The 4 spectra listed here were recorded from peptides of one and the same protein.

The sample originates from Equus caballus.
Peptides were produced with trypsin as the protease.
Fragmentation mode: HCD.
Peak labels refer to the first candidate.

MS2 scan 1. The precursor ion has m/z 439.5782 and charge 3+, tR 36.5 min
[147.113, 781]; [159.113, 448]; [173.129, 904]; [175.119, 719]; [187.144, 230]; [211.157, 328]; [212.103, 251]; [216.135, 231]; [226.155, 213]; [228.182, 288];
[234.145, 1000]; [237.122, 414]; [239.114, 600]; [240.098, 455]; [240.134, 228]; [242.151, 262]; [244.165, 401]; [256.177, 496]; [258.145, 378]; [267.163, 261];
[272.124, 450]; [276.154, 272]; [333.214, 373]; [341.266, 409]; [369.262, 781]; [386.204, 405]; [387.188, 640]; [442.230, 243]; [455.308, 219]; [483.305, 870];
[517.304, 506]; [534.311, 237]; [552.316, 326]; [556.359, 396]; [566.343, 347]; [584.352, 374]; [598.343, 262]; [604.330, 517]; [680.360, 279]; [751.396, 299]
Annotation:
147.113 → y1
216.135 → y2-H2O
228.182 → a2
234.145 → y2
256.177 → b2
272.124 → int. GDV
333.214 → y3
341.266 → a3
369.262 → b3
455.308 → a4
483.305 → b4
556.359 → a5
566.343 → b5-H2O
584.352 → b5
604.330 → y6
Candidate: RVLNTEGDVVSK (99%)

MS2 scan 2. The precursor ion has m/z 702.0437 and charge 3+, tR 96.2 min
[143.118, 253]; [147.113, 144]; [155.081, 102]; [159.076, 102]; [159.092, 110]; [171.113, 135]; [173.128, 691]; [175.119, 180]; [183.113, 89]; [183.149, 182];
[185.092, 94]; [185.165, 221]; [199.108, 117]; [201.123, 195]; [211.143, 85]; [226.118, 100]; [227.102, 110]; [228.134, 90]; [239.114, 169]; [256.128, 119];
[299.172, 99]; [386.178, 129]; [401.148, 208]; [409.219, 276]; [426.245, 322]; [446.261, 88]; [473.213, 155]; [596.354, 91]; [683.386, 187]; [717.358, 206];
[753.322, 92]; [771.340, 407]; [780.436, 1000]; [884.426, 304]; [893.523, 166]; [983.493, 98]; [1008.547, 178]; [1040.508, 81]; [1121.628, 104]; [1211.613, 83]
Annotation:
143.118 → int. AV-CO
155.081 → int. PG
159.076 → int. SA
171.113 → int. AV
175.119 → y1
183.149 → int. LP-CO
185.092 → int. SP
211.143 → int. LP
228.134 → int. NI
239.114 → b2
256.128 → int. PSA
386.178 → b3
409.219 → y4-NH3
426.245 → y4
473.213 → b4
596.354 → y6
683.386 → y7
753.322 → b7-H2O
771.340 → b7
780.436 → y8
884.426 → b8
893.523 → y9
983.493 → b9
1008.547 → y10
1121.628 → y11
1211.613 → b11
Candidate: THFSPSNIVLDLPSAVPGPR (99%)

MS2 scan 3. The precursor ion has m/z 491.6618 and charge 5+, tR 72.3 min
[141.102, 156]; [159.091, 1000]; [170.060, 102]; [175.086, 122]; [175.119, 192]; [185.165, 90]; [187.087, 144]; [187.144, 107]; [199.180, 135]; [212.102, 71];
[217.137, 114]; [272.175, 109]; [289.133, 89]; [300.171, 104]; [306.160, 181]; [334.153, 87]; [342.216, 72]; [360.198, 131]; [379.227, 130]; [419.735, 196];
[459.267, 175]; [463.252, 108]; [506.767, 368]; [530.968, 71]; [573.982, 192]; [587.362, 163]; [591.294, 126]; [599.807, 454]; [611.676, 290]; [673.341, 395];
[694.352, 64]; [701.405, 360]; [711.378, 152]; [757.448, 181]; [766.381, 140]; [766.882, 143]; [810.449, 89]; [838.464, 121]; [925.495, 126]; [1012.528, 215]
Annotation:
159.091 → immonium W
175.119 → y1
212.102 → int. NP
272.175 → int. LW-CO
300.171 → int. LW
306.160 → int. WF-CO
334.153 → int. WF
342.216 → b3
360.198 → y3
419.735 → y7++
459.267 → y4
463.252 → y8++
506.767 → y9++
587.362 → y5
591.294 → y10-NH3++
599.807 → y10++
673.341 → y11++
694.352 → b7-NH3
701.405 → y6
711.378 → b7
766.381 → y12++
766.882 → y12++ isotope
810.449 → b8
838.464 → y7
925.495 → y8
1012.528 → y9
Candidate: VKNPNSAVLWFWSSHNKVNAR (99%)

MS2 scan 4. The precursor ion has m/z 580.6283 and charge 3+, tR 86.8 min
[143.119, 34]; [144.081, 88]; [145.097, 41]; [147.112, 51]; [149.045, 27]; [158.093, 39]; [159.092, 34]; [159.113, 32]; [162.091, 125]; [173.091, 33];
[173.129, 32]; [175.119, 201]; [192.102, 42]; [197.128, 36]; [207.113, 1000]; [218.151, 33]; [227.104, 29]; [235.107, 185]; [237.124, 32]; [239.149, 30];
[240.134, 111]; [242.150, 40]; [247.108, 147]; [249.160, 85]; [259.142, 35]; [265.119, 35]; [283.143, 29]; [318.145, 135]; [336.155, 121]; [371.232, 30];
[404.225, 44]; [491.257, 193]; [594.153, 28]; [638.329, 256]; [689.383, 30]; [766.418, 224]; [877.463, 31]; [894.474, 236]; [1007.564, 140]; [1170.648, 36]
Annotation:
145.097 → int. TA-CO
158.093 → y1-NH3
173.091 → int. TA
175.119 → y1
207.113 → a2
235.107 → b2
237.124 → y5-H2O++
242.150 → int. LQ
247.108 → int. YT-H2O
259.142 → y2-NH3
265.119 → int. YT
318.145 → int. YTA-H2O
336.155 → int. YTA
404.225 → y4
491.257 → y5
638.329 → y6
766.418 → y7
894.474 → y8
1007.564 → y9
Candidate: SFYTAYLQKFSGATR (98%)

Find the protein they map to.
Sulfhydryl oxidase (QSOX1, A0A9L0S1K0).

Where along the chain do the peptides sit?
RVLNTEGDVVSK (225-236), SFYTAYLQKFSGATR (265-279), VKNPNSAVLWFWSSHNKVNAR (475-495), THFSPSNIVLDLPSAVPGPR (541-560).

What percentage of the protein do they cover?
68/761 residues (9%).